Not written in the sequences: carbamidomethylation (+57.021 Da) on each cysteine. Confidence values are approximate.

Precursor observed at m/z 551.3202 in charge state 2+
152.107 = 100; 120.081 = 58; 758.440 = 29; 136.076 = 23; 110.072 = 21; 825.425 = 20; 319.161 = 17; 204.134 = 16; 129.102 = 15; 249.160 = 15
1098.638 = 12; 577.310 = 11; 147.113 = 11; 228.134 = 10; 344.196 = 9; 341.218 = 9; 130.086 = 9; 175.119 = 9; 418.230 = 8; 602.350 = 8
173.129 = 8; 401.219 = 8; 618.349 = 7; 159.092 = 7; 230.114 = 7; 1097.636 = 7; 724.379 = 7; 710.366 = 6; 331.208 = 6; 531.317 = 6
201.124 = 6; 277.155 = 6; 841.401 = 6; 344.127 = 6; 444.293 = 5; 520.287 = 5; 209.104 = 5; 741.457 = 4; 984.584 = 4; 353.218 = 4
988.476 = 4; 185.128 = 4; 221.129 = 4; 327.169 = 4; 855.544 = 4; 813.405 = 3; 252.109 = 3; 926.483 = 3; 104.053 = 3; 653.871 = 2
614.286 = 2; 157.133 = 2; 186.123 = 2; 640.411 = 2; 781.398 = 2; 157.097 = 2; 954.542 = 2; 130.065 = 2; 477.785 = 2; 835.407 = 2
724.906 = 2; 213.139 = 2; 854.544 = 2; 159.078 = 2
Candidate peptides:
#1 FK(cr)GVALVDGK, probability 99%
Mods: crotonylation on K2
Elemental formula: C52H84N12O14
Calculated mass: 1100.6230 Da
Cleavages seen: 9 of 9
Protein: 3-hydroxyacyl-[acyl-carrier-protein] dehydratase FabZ (fabZ, P0A6Q8)
Location: 127-136
Measured neutral mass: 1100.626 Da
Order not fixed by the main ion series: none
What each peak is: 120.08: immonium F, 129.10: y1-H2O, 130.09: y1-NH3, 147.11: y1, 186.12: y2-H2O, 204.13: y2, 228.13: internal-GVA, 319.16: y3, 327.17: b2-NH3, 341.22: internal-GVAL, 344.20: b2, 353.22: internal-K(cr)GV, 401.22: b3, 418.23: y4, 477.79: y9^2, 531.32: y5, 602.35: y6, 758.44: y8

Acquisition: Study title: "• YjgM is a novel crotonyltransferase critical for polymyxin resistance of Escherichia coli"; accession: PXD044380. Taxonomy: Escherichia coli. Peptides were generated by digestion with trypsin. Instrument: Q Exactive (fragmentation by HCD).